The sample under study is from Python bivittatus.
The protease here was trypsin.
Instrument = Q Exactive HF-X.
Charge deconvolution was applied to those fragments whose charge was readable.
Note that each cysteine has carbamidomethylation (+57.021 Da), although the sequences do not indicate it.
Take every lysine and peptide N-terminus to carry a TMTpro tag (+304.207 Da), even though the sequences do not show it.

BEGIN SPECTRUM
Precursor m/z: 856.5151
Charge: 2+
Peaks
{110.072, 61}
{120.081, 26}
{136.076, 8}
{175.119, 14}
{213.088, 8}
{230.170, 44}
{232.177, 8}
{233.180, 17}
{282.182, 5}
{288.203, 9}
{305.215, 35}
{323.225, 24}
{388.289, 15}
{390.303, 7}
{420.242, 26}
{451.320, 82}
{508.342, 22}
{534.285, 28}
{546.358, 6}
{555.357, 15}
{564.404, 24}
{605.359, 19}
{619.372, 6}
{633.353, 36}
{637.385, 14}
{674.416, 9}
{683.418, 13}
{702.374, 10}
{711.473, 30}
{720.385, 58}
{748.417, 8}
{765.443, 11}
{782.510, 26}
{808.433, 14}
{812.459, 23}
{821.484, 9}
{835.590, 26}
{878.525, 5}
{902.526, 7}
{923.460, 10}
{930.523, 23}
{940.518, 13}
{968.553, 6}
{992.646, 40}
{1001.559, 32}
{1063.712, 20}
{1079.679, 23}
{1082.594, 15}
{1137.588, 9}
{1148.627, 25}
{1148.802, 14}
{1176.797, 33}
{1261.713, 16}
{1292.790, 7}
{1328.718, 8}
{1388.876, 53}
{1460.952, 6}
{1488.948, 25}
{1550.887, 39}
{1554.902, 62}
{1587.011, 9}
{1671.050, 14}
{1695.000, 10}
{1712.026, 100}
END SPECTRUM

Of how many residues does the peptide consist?
It has 10 residues.

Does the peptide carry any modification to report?
No modifications to list.

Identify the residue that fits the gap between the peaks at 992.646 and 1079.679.
The gap comes to 87.033. The residue that fits is serine (S), residue mass 87.032.

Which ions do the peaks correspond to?
* 451.320 = y1
* 564.404 = y2
* 711.473 = y3
* 782.510 = y4
* 992.646 = y6
* 1079.679 = y7
* 1292.790 = y9
* 420.242 = b1
* 534.285 = b2
* 633.353 = b3
* 720.385 = b4
* 930.523 = b6
* 1001.559 = b7
* 1148.627 = b8
* 1261.713 = b9
* 702.374 = b4-H2O
* 605.359 = a3
* 902.526 = a6
* 1712.026 = precursor
* 282.182 = PIA internal
* 120.081 = immonium F
* 305.215 = intact tag

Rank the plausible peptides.
DNVSPIAFIK [99%]

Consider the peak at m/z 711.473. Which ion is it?
Ion y3 is the peak at m/z 711.473: the last 3 residues (FIK), charge 1+.

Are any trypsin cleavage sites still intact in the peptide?
None.